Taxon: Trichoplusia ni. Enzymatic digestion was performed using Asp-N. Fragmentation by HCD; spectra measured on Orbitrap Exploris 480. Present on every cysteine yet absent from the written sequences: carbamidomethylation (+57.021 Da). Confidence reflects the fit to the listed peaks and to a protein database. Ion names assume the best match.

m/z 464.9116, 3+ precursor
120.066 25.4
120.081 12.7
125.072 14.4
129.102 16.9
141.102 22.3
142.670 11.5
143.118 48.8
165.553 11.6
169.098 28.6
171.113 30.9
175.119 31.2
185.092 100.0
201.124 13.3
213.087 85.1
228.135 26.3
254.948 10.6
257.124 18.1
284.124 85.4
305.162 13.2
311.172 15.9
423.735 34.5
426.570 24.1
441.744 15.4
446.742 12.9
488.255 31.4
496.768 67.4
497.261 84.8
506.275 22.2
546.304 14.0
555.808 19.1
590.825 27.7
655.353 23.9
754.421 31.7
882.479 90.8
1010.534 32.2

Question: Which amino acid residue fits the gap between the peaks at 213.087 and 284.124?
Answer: It works out to 71.037, which fits alanine (A) (residue mass 71.037).

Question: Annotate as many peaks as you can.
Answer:
  120.07 y(1)
  257.12 y(2)
  655.35 y(5)
  754.42 y(6)
  882.48 y(8)
  441.74 y(8)^2+
  1010.53 y(9)
  590.83 y(11)^2+
  426.57 y(12)^3+
  213.09 b(2)
  284.12 b(3)
  496.77 y(9)-H2O^2+
  497.26 y(9)-NH3^2+
  546.30 y(10)-H2O^2+
  185.09 a(2)
  141.10 PA-CO internal
  143.12 AV-CO internal
  169.10 PA internal
  171.11 AV internal
  228.14 VQ internal

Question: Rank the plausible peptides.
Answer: {"DPAVQGAVLREHT": "confident"}